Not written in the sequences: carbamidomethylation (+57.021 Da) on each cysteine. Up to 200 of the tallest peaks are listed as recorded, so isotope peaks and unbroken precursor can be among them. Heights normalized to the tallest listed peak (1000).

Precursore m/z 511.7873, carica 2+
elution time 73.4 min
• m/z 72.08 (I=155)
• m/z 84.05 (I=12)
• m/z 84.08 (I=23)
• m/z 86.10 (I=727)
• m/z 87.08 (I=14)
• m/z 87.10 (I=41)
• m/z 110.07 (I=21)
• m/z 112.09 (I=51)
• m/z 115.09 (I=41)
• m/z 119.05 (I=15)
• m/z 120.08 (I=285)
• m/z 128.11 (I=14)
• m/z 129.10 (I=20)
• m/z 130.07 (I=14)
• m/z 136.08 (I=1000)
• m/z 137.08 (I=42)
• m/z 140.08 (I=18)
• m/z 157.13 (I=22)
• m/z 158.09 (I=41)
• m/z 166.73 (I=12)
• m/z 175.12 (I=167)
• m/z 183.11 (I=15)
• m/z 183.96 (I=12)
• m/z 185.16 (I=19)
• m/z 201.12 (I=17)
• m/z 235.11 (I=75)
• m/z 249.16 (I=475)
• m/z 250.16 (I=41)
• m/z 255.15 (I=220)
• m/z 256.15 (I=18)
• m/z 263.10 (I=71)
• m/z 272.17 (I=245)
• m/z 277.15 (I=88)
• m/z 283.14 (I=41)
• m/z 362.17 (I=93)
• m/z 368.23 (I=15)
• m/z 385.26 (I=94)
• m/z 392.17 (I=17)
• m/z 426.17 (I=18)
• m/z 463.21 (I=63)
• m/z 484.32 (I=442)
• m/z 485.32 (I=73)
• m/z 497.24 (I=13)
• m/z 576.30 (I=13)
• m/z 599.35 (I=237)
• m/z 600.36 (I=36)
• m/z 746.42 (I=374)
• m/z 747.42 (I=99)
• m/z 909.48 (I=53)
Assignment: LYFDVIPR - confident, 99%
PTMs: none
Formula: C50H75N11O12
Intensity explained: 92%
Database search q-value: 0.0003
Order not shown by the fragments: none
Interpreted peaks:
136.08 immonium Y
86.10 immonium L/I
249.16 a(2)
484.32 y(4)
746.42 y(6)
120.08 immonium F
272.17 y(2)
599.35 y(5)
255.15 y(2)-NH3
175.12 y(1)
72.08 immonium V
747.42 y(6) isotope
385.26 y(3)
362.17 int(FDV)
277.15 b(2)
235.11 int(FD-CO)
485.32 y(4) isotope
263.10 int(FD)
909.48 y(7)
112.09 immonium R-NH3
137.08 immonium Y isotope
87.10 immonium L/I isotope
250.16 a(2) isotope
158.09 y(1)-NH3
600.36 y(5) isotope
256.15 y(2)-NH3 isotope
426.17 int(YFD)
368.23 y(3)-NH3

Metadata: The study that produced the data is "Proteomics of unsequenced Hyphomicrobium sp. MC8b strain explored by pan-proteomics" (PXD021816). Sample organism: Hyphomicrobium sp. MC8b. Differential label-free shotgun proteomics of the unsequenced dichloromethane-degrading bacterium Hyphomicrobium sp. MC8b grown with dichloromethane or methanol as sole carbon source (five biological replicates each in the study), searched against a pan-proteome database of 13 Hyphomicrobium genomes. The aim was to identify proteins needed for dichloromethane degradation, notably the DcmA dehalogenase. Sample conditions: strain: MC8b; material: cells; medium: mineral minimal medium; time: exponential phase; genome: PRJEB40967. Cleaved with trypsin. Measurements were performed with Q Exactive HF as the instrument.